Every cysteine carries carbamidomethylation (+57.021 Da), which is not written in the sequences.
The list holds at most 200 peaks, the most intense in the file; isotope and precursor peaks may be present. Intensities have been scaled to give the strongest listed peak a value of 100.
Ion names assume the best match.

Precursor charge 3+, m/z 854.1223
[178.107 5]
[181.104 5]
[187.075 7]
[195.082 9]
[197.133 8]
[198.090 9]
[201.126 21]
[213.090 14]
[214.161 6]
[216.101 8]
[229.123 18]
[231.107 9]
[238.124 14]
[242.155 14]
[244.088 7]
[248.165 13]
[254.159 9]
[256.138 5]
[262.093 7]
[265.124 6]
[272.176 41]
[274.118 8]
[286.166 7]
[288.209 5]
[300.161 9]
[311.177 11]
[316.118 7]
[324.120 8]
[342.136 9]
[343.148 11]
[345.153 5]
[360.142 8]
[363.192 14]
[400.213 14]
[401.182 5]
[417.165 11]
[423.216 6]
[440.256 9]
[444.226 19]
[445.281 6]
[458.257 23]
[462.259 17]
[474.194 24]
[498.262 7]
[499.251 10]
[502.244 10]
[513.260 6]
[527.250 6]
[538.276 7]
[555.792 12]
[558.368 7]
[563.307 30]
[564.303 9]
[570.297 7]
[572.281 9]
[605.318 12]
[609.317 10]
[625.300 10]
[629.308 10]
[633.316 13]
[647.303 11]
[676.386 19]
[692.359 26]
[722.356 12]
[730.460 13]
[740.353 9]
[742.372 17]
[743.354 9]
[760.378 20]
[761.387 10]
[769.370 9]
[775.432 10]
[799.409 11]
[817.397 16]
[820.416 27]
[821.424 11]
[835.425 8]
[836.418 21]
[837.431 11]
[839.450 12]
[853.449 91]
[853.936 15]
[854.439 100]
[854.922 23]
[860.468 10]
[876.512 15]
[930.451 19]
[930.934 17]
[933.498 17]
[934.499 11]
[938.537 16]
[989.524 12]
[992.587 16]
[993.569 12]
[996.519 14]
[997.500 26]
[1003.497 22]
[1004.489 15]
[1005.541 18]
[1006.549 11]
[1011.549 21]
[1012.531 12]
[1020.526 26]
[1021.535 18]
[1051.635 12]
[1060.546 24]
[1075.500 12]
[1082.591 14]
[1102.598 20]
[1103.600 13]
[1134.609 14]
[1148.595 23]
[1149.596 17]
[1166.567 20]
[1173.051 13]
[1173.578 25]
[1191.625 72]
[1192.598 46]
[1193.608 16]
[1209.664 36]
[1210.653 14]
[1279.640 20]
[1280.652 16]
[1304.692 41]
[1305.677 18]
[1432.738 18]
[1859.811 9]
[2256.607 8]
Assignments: 248.17 y2; 262.09 b2; 300.16 int. IGE; 316.12 int. GEE; 343.15 b3-H2O; 360.14 int. EET; 363.19 y3; 417.17 int. GEET; 440.26 int. PTIQ; 462.26 y4; 563.31 y5; 676.39 y6; 742.37 b8-H2O; 760.38 b8; 761.39 b8 M+1; 817.40 b9; 876.51 y8; 997.50 b11-H2O; 1005.54 y9; 1006.55 y9 M+1; 1012.53 y20-H2O(2+); 1134.61 y10; 1173.58 y11-H2O; 1191.63 y11; 1304.69 y12; 1432.74 y13
Top candidate: CTVTGAGIGPTIQIGEETVITVDTK
Assignment confidence: 0.99
Modifications: only the fixed ones
Calculated monoisotopic mass: 2559.3102 Da
Share of listed intensity explained: 23%
Backbone bonds with an ion: 14 of 24
Stretches of unproven order: C1-T2, V3-I8, P10-I12, T18-V19, T24-K25

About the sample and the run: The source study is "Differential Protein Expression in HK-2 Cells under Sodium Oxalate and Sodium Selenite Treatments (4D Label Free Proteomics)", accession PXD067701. Species: Homo sapiens. Sample conditions: strain: HK-2; material: cells. Enzymatic digestion was performed using trypsin. Recorded with HCD fragmentation (instrument: Q Exactive).